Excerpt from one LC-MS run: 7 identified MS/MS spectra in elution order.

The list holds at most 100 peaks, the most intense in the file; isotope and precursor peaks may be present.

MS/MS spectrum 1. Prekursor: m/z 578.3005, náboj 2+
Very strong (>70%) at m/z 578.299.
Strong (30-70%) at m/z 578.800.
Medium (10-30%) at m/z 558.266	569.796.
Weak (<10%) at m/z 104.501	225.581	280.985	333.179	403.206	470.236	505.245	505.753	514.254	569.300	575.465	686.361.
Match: TRANDKHGEK
ID confidence: good
Bonds covered: 4 of 9; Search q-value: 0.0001
Fragment matches: 333.18 (y3+) | 403.21 (b7-H2O++) | 470.24 (y4+) | 505.25 (b9++) | 558.27 (b5+) | 569.30 (parent-H2O++) | 578.30 (parent++) | 578.80 (parent++ iso1) | 686.36 (b6+)

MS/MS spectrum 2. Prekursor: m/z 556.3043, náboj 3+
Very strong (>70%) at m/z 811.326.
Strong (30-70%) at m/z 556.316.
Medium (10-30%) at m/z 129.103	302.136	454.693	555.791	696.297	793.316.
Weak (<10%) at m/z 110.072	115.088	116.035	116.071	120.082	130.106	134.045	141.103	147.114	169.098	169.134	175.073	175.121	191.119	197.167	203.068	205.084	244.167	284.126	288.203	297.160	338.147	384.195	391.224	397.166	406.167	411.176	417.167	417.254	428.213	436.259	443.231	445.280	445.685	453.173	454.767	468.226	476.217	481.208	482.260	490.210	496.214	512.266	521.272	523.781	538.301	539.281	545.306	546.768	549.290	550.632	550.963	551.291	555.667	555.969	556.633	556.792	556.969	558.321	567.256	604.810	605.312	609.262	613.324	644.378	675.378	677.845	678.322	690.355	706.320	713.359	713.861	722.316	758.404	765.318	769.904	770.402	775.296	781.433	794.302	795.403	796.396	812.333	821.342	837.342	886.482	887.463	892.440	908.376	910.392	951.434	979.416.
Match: KLAEQSTQHVQEIR
ID confidence: good
Bonds covered: 12 of 13; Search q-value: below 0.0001
Fragment matches: 110.07 (immonium H) | 175.12 (y1+) | 288.20 (y2+) | 391.22 (y6++) | 417.25 (y3+) | 512.27 (b9++) | 545.31 (y4+) | 549.29 (y9++) | 550.63 (parent-NH3+++) | 550.96 (parent-NH3+++ iso1) | 604.81 (y10-NH3++) | 605.31 (y10-NH3++ iso1) | 613.32 (y10++) | 644.38 (y5+) | 677.85 (y11++) | 690.36 (b12++) | 713.36 (y12++) | 713.86 (y12++ iso1) | 758.40 (b7+) | 769.90 (y13++) | 770.40 (y13++ iso1) | 781.43 (y6+) | 886.48 (b8+)
Probably mixed in: DSGVHAEDPAD [z=2] - 134.05 (y1+) | 203.07 (b2+) | 205.08 (y2+) | 302.14 (y3+) | 417.17 (y4+) | 496.21 (b5+) | 567.26 (b6+) | 696.30 (b7+) | 811.33 (b8+) | 908.38 (b9+) | 910.39 (y9+) | 979.42 (b10+)

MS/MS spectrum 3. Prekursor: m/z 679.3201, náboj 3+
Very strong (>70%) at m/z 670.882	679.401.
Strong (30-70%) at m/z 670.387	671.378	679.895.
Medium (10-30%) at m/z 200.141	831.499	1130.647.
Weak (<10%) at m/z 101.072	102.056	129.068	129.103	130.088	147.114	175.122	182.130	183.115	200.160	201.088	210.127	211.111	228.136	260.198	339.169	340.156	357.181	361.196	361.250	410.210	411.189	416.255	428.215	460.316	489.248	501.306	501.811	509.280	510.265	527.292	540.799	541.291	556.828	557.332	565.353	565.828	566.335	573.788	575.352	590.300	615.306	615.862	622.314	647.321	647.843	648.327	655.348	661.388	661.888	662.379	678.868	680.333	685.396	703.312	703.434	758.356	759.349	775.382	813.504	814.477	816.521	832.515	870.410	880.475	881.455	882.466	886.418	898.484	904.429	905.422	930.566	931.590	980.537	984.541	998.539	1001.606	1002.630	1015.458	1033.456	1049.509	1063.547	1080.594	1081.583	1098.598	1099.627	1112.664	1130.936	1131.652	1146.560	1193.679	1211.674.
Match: GAGTSAEETTQVEQGTGAEGR
ID confidence: good
Bonds covered: 8 of 20; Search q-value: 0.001
Fragment matches: 101.07 (a2+) | 102.06 (immonium E) | 129.07 (b2+) | 175.12 (y1+) | 489.25 (y5+) | 590.30 (y6+) | 647.32 (y7+) | 648.33 (y7+ iso1) | 758.36 (y8-NH3+) | 775.38 (y8+) | 886.42 (y9-H2O+) | 904.43 (y9+) | 1015.46 (b11-H2O+) | 1033.46 (b11+)
Probably mixed in: QVEAVQKDVTIK [z=2] - 147.11 (y1+) | 228.14 (b2+) | 357.18 (b3+) | 361.25 (y3+) | 527.29 (b5+) | 575.35 (y5+) | 655.35 (b6+) | 898.48 (b8+) | 1098.60 (b10+)

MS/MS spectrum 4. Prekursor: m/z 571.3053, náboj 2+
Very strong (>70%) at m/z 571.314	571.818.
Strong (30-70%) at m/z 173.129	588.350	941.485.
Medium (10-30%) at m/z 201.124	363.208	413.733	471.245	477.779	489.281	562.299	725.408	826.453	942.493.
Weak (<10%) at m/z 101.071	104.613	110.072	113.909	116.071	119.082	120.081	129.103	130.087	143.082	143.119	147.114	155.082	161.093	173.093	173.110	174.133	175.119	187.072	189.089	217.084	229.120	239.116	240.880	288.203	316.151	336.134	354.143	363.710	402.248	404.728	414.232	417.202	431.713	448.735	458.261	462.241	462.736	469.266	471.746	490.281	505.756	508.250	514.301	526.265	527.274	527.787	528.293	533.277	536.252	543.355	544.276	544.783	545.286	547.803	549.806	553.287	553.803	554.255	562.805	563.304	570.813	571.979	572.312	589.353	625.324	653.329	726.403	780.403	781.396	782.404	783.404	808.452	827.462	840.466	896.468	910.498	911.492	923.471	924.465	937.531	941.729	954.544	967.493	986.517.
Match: SIDTHVSNLR
ID confidence: firm
Bonds covered: 9 of 9; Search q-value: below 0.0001
Fragment matches: 110.07 (immonium H) | 173.13 (a2+) | 174.13 (a2+ iso1) | 175.12 (y1+) | 189.09 (DT-CO internal) | 201.12 (b2+) | 217.08 (DT internal) | 229.12 (ID internal) | 239.12 (TH internal) | 288.20 (y2+) | 316.15 (b3+) | 336.13 (DTH-H2O internal) | 354.14 (DTH internal) | 363.21 (y6++) | 363.71 (y6++ iso1) | 402.25 (y3+) | 404.73 (y7-H2O++) | 413.73 (y7++) | 414.23 (y7++ iso1) | 417.20 (b4+) | 462.24 (y8-H2O++) | 462.74 (y8-NH3++) | 471.25 (y8++) | 471.75 (y8++ iso1) | 489.28 (y4+) | 490.28 (y4+ iso1) | 526.27 (a5+) | 527.79 (y9++) | 528.29 (y9++ iso1) | 536.25 (b5-H2O+) | 554.26 (b5+) | 562.30 (parent-H2O++) | 562.81 (parent-H2O++ iso1) | 563.30 (parent-H2O++ iso2) | 588.35 (y5+) | 589.35 (y5+ iso1) | 653.33 (b6+) | 725.41 (y6+) | 808.45 (y7-H2O+) | 826.45 (y7+) | 827.46 (y7+ iso1) | 923.47 (y8-H2O+) | 924.47 (y8-NH3+) | 941.49 (y8+) | 942.49 (y8+ iso1) | 967.49 (b9+)

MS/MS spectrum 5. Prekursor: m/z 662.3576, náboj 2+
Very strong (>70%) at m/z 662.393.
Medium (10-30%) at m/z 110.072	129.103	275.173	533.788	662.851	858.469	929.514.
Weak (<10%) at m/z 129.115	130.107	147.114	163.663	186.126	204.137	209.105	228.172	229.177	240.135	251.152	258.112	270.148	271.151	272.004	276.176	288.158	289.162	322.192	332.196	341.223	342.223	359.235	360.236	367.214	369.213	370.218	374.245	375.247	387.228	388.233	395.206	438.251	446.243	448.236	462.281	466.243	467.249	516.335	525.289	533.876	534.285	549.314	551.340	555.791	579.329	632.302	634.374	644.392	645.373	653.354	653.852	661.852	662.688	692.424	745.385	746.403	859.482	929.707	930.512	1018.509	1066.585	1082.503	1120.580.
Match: GSIHALLGENGAGK
ID confidence: firm
Bonds covered: 10 of 13; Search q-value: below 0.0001
Fragment matches: 110.07 (immonium H) | 129.10 (y1-H2O+) | 130.11 (y1-H2O+ iso1) | 147.11 (y1+) | 186.13 (y2-H2O+) | 204.14 (y2+) | 209.11 (HA internal) | 240.14 (b3-H2O+) | 251.15 (IH internal) | 275.17 (y3+) | 322.19 (IHA internal) | 332.20 (y4+) | 367.21 (a4+) | 395.21 (b4+) | 438.25 (a5+) | 446.24 (y5+) | 448.24 (b5-H2O+) | 466.24 (b5+) | 467.25 (b5+ iso1) | 533.79 (y11++) | 534.29 (y11++ iso1) | 579.33 (b6+) | 632.30 (y7+) | 653.35 (parent-H2O++) | 653.85 (parent-H2O++ iso1) | 692.42 (b7+) | 745.39 (y8+) | 858.47 (y9+) | 929.51 (y10+) | 930.51 (y10+ iso1) | 1066.59 (y11+) | 1120.58 (b12+)

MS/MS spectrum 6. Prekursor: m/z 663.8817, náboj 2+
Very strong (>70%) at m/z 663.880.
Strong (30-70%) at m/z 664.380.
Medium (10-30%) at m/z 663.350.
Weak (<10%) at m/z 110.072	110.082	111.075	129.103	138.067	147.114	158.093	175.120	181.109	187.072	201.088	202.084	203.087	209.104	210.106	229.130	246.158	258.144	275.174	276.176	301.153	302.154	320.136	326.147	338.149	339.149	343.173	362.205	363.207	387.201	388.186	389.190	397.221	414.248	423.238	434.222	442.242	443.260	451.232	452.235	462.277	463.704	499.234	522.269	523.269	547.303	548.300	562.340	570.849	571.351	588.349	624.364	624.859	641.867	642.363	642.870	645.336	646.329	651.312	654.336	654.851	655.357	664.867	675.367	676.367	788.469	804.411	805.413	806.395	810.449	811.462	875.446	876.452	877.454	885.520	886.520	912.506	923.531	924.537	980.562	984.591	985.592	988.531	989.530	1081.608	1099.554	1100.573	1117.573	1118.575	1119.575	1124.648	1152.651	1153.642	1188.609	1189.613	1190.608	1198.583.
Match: ADRVPSLALGTAR
ID confidence: firm
Bonds covered: 10 of 12; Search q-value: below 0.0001
Fragment matches: 158.09 (y1-NH3+) | 175.12 (y1+) | 187.07 (b2+) | 229.13 (y2-NH3+) | 246.16 (y2+) | 326.15 (b3-NH3+) | 343.17 (b3+) | 387.20 (y4-NH3+) | 397.22 (b8-NH3++) | 414.25 (a4+) | 442.24 (b4+) | 443.26 (y9++) | 462.28 (b9++) | 522.27 (b5-NH3+) | 523.27 (b5-NH3+ iso1) | 562.34 (y11-NH3++) | 570.85 (y11++) | 571.35 (y11++ iso1) | 588.35 (y6+) | 663.88 (parent++) | 664.38 (parent++ iso1) | 788.47 (y8+) | 810.45 (b8+) | 885.52 (y9+) | 886.52 (y9+ iso1) | 923.53 (b9+) | 924.54 (b9+ iso1) | 980.56 (b10+) | 984.59 (y10+) | 985.59 (y10+ iso1) | 1081.61 (b11+) | 1124.65 (a12+) | 1152.65 (b12+)
Probably mixed in: HAELAEQLGMAR [z=2] - 209.10 (b2+) | 338.15 (b3+) | 434.22 (y4+) | 451.23 (b4+) | 547.30 (y5+) | 651.31 (b6+) | 675.37 (y6+) | 804.41 (y7+) | 875.45 (y8+) | 988.53 (y9+) | 1117.57 (y10+) | 1188.61 (y11+)

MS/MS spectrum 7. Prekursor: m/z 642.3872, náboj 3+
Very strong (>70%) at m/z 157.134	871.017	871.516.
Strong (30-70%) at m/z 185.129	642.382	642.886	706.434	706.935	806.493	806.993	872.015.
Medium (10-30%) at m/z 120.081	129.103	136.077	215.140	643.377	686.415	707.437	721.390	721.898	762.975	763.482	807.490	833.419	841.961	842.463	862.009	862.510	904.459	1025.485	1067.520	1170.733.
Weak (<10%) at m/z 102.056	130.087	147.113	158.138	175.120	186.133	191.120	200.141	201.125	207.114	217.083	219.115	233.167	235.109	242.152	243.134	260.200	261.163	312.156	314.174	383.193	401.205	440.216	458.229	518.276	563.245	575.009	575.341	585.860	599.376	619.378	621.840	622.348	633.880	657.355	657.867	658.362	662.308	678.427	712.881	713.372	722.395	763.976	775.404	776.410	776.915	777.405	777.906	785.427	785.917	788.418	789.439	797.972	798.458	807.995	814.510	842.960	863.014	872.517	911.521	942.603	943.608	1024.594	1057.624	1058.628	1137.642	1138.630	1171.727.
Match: AIESIGAILDKKSPELLK
ID confidence: firm
Bonds covered: 12 of 17; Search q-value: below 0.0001
Fragment matches: 102.06 (immonium E) | 129.10 (y1-H2O+) | 130.09 (y1-NH3+) | 147.11 (y1+) | 157.13 (a2+) | 158.14 (a2+ iso1) | 185.13 (b2+) | 186.13 (b2+ iso1) | 201.13 (SI internal) | 215.14 (IE-CO internal) | 217.08 (ES internal) | 242.15 (IGA internal) | 243.13 (IE internal) | 260.20 (y2+) | 314.17 (b3+) | 383.19 (b4-H2O+) | 401.21 (b4+) | 585.86 (y10++) | 599.38 (y5+) | 633.88 (y11-NH3++) | 642.38 (parent+++) | 686.42 (y6+) | 706.43 (y13++) | 706.94 (y13++ iso1) | 707.44 (y13++ iso2) | 762.98 (y14++) | 763.48 (y14++ iso1) | 797.97 (y15-NH3++) | 806.49 (y15++) | 806.99 (y15++ iso1) | 807.49 (y15++ iso2) | 808.00 (y15++ iso3) | 814.51 (y7+) | 862.01 (y16-H2O++) | 862.51 (y16-NH3++) | 863.01 (y16-NH3++ iso1) | 871.02 (y16++) | 871.52 (y16++ iso1) | 872.02 (y16++ iso2) | 872.52 (y16++ iso3) | 942.60 (y8+) | 943.61 (y8+ iso1) | 1057.62 (y9+) | 1058.63 (y9+ iso1) | 1170.73 (y10+) | 1171.73 (y10+ iso1)

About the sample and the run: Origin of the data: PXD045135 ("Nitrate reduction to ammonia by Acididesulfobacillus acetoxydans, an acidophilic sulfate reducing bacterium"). The sample was taken from Acididesulfobacillus acetoxydans. The sample: strain: DSM 29876; material: cells; medium: anoxic basal medium with glycerol and yeast extract; time: mid-exponential phase; treatment: nitrate as electron acceptor (20 mM nitrate). The digesting enzyme was trypsin. Instrument = Orbitrap Exploris 480; fragmentation = HCD.